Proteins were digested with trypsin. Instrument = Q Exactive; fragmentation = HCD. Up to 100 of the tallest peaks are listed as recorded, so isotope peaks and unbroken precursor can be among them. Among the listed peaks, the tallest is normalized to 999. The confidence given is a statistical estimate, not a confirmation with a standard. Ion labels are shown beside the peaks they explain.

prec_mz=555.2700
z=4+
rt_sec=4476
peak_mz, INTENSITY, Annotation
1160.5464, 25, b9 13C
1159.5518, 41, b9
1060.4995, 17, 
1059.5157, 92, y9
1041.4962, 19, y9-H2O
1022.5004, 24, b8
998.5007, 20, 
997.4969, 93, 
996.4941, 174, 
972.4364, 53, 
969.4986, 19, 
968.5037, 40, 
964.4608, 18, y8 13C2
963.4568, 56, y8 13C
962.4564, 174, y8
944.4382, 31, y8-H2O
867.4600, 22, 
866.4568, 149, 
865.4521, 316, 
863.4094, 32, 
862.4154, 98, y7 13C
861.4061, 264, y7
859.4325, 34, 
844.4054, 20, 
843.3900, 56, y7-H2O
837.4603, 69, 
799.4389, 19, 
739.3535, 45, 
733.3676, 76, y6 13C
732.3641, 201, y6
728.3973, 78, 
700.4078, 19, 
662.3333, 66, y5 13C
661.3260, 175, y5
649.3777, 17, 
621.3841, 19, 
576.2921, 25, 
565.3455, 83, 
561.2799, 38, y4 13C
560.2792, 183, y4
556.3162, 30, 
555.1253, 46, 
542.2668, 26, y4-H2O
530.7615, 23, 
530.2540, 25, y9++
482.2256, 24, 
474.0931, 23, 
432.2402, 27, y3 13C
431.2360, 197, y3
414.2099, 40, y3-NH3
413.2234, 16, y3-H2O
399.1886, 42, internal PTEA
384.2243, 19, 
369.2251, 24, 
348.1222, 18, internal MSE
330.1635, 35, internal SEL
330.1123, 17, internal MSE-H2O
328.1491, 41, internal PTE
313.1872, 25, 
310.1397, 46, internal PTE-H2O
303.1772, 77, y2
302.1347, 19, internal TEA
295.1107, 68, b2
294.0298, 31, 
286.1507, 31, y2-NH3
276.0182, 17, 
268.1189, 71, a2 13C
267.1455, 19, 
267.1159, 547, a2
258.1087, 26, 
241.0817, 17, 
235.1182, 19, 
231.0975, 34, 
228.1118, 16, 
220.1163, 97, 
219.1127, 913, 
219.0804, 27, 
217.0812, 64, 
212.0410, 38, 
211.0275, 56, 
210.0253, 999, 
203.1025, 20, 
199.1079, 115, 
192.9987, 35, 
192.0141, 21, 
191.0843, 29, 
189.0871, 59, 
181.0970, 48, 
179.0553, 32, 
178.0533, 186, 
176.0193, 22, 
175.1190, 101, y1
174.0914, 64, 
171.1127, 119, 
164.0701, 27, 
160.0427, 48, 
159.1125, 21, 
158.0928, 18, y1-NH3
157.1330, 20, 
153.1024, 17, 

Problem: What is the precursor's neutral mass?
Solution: With 1.00728 as the proton mass, (m/z − 1.00728) × 4 = 2217.051 Da.

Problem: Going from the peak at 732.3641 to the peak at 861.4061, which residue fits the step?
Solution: Between the peaks lies a gap of 129.0420, matching glutamate (E), for which the residue mass is 129.0426.

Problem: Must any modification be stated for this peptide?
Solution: No, nothing to report.

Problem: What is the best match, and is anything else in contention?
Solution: YMSELLREHPTEATEQQR (99%)

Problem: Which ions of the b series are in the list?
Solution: b2, b8 and b9.